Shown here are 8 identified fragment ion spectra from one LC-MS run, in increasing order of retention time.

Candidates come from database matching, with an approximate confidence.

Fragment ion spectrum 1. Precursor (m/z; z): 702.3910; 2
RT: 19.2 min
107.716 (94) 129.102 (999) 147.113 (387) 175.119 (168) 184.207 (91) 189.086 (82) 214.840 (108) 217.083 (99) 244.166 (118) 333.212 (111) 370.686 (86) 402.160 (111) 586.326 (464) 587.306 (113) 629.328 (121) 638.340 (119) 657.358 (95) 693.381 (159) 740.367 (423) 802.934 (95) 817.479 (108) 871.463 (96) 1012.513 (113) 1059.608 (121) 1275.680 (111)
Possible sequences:
  KSELEKENISVK, probability 0.90
Modified residues: none
Error: +0.5 ppm
Order not fixed by the main ion series: S2-E3, L4-E5, K6-I9, S10-V11
Identified fragments: 129.102 is y1-H2O | 147.113 is y1 | 333.212 is y3 | 587.306 is b5 | 629.328 is b11++ | 638.340 is y11++ | 693.381 is p-H2O++ | 817.479 is y7 | 1059.608 is y9 | 1275.680 is y11

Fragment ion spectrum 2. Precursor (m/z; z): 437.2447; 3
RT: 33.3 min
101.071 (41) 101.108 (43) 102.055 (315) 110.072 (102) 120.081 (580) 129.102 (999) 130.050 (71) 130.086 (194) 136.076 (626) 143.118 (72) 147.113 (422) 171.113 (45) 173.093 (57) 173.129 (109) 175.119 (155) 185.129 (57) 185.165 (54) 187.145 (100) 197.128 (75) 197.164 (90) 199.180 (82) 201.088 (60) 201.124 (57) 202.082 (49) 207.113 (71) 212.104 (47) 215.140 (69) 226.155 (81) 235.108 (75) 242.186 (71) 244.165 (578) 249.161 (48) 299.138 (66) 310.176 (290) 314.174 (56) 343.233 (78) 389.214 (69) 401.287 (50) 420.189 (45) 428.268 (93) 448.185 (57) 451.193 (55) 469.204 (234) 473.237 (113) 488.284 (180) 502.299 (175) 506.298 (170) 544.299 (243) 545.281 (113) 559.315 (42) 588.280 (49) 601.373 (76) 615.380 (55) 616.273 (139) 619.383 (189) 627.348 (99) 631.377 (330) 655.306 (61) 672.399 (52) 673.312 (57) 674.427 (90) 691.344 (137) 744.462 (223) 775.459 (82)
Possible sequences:
  KLYTLM[+15.9949]SNVPK, probability 0.99
Modified residues: oxidation on M6
Error: +0.8 ppm
Protein's organism: Nasonia vitripennis
Order not fixed by the main ion series: K1-L2, Y3-T4, M6-N8
Identified fragments: 101.108 is a1 | 129.102 is y1-H2O | 130.086 is y1-NH3 | 136.076 is immonium Y | 147.113 is y1 | 226.155 is y2-H2O | 242.186 is b2 | 244.165 is y2 | 343.233 is y3 | 448.185 is internal M[+15.9949]SNV | 488.284 is b4-H2O | 506.298 is b4 | 601.373 is b5-H2O | 619.383 is b5 | 627.348 is y6-CH4SO | 691.344 is y6

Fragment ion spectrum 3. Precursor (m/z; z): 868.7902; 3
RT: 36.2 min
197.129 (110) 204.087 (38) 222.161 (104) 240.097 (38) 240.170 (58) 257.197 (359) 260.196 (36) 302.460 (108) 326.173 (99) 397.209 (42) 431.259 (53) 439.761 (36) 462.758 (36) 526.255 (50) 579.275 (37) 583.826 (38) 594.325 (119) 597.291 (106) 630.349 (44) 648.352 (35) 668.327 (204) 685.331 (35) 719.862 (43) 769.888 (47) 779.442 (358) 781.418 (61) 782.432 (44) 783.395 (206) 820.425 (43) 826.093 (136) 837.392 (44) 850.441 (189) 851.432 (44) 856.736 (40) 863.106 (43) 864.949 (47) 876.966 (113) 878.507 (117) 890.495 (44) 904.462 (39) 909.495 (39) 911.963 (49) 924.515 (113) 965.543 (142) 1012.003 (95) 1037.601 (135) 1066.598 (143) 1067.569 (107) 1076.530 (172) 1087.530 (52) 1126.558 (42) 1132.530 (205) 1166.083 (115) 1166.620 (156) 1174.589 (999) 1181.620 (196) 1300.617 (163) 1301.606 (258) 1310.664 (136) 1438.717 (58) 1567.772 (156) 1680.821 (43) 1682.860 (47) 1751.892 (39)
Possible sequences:
  KKPVEAEAAIEQEDTSVGKYGQVK, probability 0.99
Modified residues: none
Error: +1.7 ppm
Protein's organism: Nasonia vitripennis
Order not fixed by the main ion series: P3-V4, A6-E7, G18-K19, G21-K24
Identified fragments: 197.129 is internal PV | 240.170 is b2-NH3 | 257.197 is b2 | 326.173 is internal PVE | 397.209 is internal PVEA | 431.259 is y4 | 439.761 is y8++ | 462.758 is b9++ | 526.255 is internal PVEAE | 583.826 is b11++ | 594.325 is y5 | 597.291 is internal PVEAEA | 719.862 is y13++ | 769.888 is b14++ | 779.442 is y7 | 782.432 is b7 | 783.395 is y22+++ | 820.425 is b15++ | 826.093 is y23+++ | 863.106 is p-NH3+++ | 878.507 is y8 | 904.462 is b17-H2O++ | 911.963 is y17++ | 924.515 is b9 | 965.543 is y9 | 1012.003 is y19++ | 1037.601 is b10 | 1066.598 is y10 | 1076.530 is y20++ | 1166.083 is y22-NH3++ | 1166.620 is b11 | 1174.589 is y22++ | 1181.620 is y11 | 1310.664 is y12 | 1438.717 is y13 | 1567.772 is y14 | 1680.821 is y15 | 1751.892 is y16

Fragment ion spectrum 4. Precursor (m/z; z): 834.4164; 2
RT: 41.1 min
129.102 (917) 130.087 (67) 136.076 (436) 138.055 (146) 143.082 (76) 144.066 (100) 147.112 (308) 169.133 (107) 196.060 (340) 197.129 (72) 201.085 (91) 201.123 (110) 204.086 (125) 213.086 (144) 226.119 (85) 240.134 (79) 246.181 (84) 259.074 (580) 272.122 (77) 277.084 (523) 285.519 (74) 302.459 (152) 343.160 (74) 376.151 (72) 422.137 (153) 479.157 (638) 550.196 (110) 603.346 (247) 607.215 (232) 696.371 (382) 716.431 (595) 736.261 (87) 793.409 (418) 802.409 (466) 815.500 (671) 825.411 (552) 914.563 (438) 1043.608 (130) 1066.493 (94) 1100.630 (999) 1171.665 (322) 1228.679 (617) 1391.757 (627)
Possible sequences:
  EM[+15.9949]YGAGEVVLNDKVK, probability 0.99
Modified residues: oxidation on M2
Error: -3.2 ppm
Order not fixed by the main ion series: E1-M2, N11-K13
Identified fragments: 129.102 is y1-H2O | 130.087 is y1-NH3 | 136.076 is immonium Y | 147.112 is y1 | 213.086 is b2-CH4SO | 246.181 is y2 | 259.074 is b2-H2O | 277.084 is b2 | 343.160 is internal LND | 376.151 is b3-CH4SO | 422.137 is b3-H2O | 479.157 is b4-H2O | 550.196 is b5-H2O | 603.346 is y5 | 607.215 is b6-H2O | 696.371 is y13++ | 716.431 is y6 | 736.261 is b7-H2O | 815.500 is y7 | 825.411 is p-H2O++ | 914.563 is y8 | 1043.608 is y9 | 1100.630 is y10 | 1171.665 is y11 | 1228.679 is y12 | 1391.757 is y13

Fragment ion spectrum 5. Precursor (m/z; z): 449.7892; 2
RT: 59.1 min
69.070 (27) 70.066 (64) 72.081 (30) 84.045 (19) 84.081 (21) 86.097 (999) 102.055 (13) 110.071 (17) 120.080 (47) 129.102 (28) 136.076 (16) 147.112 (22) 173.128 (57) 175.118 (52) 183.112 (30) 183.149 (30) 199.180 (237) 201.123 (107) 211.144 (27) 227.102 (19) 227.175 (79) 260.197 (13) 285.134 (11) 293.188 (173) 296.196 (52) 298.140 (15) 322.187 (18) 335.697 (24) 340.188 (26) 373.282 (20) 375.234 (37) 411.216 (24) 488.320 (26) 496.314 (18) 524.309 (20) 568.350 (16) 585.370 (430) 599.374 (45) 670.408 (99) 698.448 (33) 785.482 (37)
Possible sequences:
  ISIPITVR, probability 0.99
Modified residues: none
Error: -1.0 ppm
Protein's organism: Nasonia vitripennis
Order not fixed by the main ion series: T6-V7
Identified fragments: 70.066 is immonium P | 72.081 is immonium V | 86.097 is immonium L/I | 173.128 is a2 | 175.118 is y1 | 183.112 is b2-H2O | 183.149 is internal IP-CO | 201.123 is b2 | 211.144 is internal IP | 293.188 is y5++ | 296.196 is b3-H2O | 375.234 is y3 | 488.320 is y4 | 585.370 is y5 | 698.448 is y6 | 785.482 is y7
Probably mixed in: IIAPELLK (2+, m/z 448.79): 147.112 is y1 | 227.175 is b2 | 260.197 is y2 | 373.282 is y3 | 524.309 is b5 | 599.374 is y5 | 670.408 is y6

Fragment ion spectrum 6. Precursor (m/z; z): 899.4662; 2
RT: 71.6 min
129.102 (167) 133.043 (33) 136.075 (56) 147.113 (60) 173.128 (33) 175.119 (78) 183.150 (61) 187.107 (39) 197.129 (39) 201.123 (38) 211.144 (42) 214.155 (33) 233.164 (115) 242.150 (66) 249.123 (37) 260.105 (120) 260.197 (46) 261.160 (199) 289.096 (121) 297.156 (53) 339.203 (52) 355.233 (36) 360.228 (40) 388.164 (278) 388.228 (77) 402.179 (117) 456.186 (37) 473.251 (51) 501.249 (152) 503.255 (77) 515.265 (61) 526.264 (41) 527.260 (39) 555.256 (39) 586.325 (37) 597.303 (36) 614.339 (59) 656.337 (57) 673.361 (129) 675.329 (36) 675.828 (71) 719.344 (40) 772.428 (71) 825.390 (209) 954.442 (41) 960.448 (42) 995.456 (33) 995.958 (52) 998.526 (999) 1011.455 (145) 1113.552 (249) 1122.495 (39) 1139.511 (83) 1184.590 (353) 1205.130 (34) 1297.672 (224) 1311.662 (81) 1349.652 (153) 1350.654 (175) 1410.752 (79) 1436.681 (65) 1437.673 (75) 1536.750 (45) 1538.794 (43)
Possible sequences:
  VC[+57.0215]QLLADPEVGIDVNR, probability 0.99
Modified residues: carbamidomethylation on C2
Error: +4.9 ppm
Protein's organism: Nasonia vitripennis
Order not fixed by the main ion series: V1-C2, P8-E9, G11-I12, V14-N15
Identified fragments: 133.043 is immonium C(cam) | 175.119 is y1 | 214.155 is internal QL-CO | 242.150 is internal QL | 260.105 is b2 | 289.096 is internal C[+57.0215]Q | 355.233 is internal QLL | 388.164 is b3 | 388.228 is y3 | 402.179 is internal C[+57.0215]QL | 473.251 is a4 | 501.249 is b4 | 503.255 is y4 | 515.265 is internal C[+57.0215]QLL | 597.303 is b5-NH3 | 614.339 is b5 | 656.337 is y6-NH3 | 673.361 is y6 | 772.428 is y7 | 998.526 is y9 | 1113.552 is y10 | 1184.590 is y11 | 1297.672 is y12 | 1410.752 is y13 | 1538.794 is y14

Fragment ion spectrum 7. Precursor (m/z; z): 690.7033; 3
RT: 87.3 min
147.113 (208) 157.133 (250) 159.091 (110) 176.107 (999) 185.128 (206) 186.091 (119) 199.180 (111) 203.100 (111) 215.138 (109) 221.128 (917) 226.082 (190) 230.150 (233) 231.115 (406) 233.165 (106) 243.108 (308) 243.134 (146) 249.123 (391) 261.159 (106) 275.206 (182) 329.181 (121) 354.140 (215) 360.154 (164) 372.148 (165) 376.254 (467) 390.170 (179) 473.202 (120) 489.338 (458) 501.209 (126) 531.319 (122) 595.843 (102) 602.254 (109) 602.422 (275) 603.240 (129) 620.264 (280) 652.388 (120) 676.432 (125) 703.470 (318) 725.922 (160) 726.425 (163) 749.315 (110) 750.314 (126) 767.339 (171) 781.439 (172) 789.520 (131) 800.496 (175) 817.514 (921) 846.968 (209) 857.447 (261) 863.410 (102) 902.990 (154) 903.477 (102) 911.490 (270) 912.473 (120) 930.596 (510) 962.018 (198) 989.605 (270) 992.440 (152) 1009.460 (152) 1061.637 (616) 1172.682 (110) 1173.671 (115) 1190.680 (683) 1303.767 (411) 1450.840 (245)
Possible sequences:
  FTENQFLEMLNTIITKK, probability 0.99
Modified residues: none
Error: +0.7 ppm
Protein's organism: Nasonia vitripennis
Order not fixed by the main ion series: N4-Q5
Identified fragments: 147.113 is y1 | 215.138 is internal TI | 221.128 is a2 | 230.150 is internal TK | 231.115 is b2-H2O | 233.165 is internal FL-CO | 243.108 is internal NQ | 243.134 is internal LE | 249.123 is b2 | 261.159 is internal FL | 275.206 is y2 | 329.181 is internal LNT | 354.140 is internal ENQ-H2O | 360.154 is b3-H2O | 372.148 is internal ENQ | 376.254 is y3 | 489.338 is y4 | 531.319 is y9++ | 595.843 is y10++ | 602.254 is b5-H2O | 602.422 is y5 | 603.240 is b5-NH3 | 620.264 is b5 | 652.388 is y11++ | 703.470 is y6 | 725.922 is y12++ | 726.425 is y12++ M+1 | 750.314 is b6-NH3 | 767.339 is b6 | 781.439 is y13-NH3++ | 817.514 is y7 | 846.968 is y14++ | 911.490 is y15++ | 930.596 is y8 | 962.018 is y16++ | 992.440 is b8-NH3 | 1009.460 is b8 | 1061.637 is y9 | 1190.680 is y10 | 1303.767 is y11 | 1450.840 is y12

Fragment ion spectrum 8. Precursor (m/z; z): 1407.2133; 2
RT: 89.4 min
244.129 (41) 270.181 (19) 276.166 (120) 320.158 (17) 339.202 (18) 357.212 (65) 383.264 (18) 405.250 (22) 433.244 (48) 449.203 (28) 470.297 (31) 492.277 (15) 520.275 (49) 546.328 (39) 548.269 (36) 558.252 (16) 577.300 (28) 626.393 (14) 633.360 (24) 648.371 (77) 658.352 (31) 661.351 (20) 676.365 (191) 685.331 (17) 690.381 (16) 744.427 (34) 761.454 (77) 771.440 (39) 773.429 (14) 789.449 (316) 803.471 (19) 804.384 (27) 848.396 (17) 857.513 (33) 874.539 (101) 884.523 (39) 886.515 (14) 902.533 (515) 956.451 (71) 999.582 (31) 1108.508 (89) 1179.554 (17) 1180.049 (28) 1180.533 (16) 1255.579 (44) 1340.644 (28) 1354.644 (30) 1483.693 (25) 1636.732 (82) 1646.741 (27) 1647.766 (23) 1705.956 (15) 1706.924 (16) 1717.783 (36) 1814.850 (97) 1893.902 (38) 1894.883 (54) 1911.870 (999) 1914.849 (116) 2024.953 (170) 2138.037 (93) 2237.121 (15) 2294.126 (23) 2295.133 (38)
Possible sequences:
  KDLYGVILPPAYEVFPYYFFDTR, probability 0.99
Modified residues: none
Error: -1.1 ppm
Protein's organism: Nasonia vitripennis
Order not fixed by the main ion series: K1-D2, P16-Y17, F19-D21, T22-R23
Identified fragments: 244.129 is b2 | 270.181 is internal GVI | 276.166 is y2 | 320.158 is internal YGV | 339.202 is b3-H2O | 357.212 is b3 | 383.264 is internal GVIL | 433.244 is internal LYGV | 449.203 is internal DLYG | 492.277 is a4 | 520.275 is b4 | 558.252 is internal PPAYE | 577.300 is b5 | 648.371 is a6 | 658.352 is b6-H2O | 676.365 is b6 | 685.331 is y5 | 761.454 is a7 | 771.440 is b7-H2O | 789.449 is b7 | 848.396 is y6 | 874.539 is a8 | 884.523 is b8-H2O | 902.533 is b8 | 956.451 is y15++ | 999.582 is b9 | 1108.508 is y8 | 1255.579 is y9 | 1354.644 is y10 | 1483.693 is y11 | 1646.741 is y12 | 1717.783 is y13 | 1814.850 is y14 | 1893.902 is y15-H2O | 1894.883 is y15-NH3 | 1911.870 is y15 | 2024.953 is y16 | 2138.037 is y17 | 2237.121 is y18 | 2294.126 is y19 | 2295.133 is y19 M+1

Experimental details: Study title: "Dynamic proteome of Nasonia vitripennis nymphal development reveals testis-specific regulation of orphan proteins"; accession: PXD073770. Species sampled: Nasonia vitripennis. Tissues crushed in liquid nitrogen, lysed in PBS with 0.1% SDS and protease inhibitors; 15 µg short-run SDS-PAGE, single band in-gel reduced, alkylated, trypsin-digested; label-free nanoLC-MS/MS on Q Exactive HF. Protein digestion was performed with trypsin. Mass spectrometer used: Q Exactive HF.